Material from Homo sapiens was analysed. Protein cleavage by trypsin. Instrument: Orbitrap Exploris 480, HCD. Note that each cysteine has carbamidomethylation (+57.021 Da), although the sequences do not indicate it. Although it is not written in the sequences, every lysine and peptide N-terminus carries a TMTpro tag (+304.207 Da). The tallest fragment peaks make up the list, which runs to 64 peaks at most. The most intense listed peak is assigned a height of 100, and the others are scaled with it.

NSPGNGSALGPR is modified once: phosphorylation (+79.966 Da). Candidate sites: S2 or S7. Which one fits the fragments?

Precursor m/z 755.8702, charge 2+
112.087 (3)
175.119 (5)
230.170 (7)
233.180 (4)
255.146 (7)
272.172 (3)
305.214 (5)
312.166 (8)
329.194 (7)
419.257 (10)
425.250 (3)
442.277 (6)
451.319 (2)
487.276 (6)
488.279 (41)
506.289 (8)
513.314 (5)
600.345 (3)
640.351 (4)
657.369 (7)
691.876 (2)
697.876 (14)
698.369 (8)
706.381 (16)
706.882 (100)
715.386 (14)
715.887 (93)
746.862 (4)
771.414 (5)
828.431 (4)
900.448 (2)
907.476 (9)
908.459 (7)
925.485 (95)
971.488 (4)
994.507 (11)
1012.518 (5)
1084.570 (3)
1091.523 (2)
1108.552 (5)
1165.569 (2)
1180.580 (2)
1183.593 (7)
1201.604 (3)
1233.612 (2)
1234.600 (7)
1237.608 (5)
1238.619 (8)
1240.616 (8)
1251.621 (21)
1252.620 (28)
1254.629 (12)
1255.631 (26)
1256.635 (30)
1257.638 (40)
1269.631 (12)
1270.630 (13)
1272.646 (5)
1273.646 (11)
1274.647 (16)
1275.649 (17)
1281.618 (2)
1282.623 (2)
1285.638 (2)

y7+ at 657.369, y8+ at 771.414 and y10+ at 925.485 can be matched with the modification on S2, but not with it on S7. The peptide is NS(+79.97)PGNGSALGPR; the site is S2.

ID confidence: secure, 99%
Fragment assignments: 175.12 (y1+) | 272.17 (y2+) | 329.19 (y3+) | 442.28 (y4+) | 513.31 (y5+) | 600.35 (y6+) | 657.37 (y7+) | 771.41 (y8+) | 828.43 (y9+) | 925.49 (y10+) | 419.26 (b1+) | 255.15 (y2-NH3+) | 312.17 (y3-NH3+) | 425.25 (y4-NH3+) | 907.48 (y10-H2O+) | 908.46 (y10-NH3+) | 994.51 (y11-H3PO4+) | 488.28 (b2-H3PO4+) | 900.45 (b7-H3PO4+) | 971.49 (b8-H3PO4+) | 1084.57 (b9-H3PO4+) | 706.88 (p-H3PO4++) | 746.86 (p-H2O++) | 112.09 (immonium R-NH3) | 305.21 (tag ion)